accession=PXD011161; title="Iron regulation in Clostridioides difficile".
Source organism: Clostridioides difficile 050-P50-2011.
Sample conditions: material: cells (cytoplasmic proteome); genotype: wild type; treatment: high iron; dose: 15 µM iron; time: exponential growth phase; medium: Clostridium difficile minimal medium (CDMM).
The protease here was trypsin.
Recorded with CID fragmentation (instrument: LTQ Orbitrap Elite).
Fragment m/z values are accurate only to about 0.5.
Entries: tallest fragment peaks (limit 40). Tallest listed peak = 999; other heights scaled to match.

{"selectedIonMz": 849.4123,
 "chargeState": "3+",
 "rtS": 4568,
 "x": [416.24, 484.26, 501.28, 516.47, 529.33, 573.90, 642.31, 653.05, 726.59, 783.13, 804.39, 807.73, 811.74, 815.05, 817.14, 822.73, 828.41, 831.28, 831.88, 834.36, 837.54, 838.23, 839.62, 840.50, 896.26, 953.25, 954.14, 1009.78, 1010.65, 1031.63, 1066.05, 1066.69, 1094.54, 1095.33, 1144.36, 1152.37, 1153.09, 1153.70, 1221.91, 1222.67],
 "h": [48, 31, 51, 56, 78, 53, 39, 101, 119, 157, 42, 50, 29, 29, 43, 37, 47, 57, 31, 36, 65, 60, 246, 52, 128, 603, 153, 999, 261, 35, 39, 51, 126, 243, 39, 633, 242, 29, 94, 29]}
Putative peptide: NEDGIINILLM[Oxidation]GTDARPNEDSSR
Match probability: 99%
PTMs: oxidation on M11 | Chemical formula: C103H172N32O41S | Theoretical neutral mass: 2545.2078 Da | Error: +2.8 ppm | Matched intensity: 66% | Cleavages seen: 13 of 22 | Precursor neutral mass: 2545.215 Da | Stretches of unproven order: N1-E2, G12-T13, A15-R16, P17-R23
Fragment assignments:
b4 416.24
a5 501.28
b5 529.33
y10++ 573.90
b6 642.31
y12++ 653.05
y13++ 726.59
y14++ 783.13
y7 804.39
y15++ 839.62
y16++ 896.26
y17++ 953.25
y18++ 1009.78
y9 1031.63
y19++ 1066.05
y20++ 1094.54
y21++ 1152.37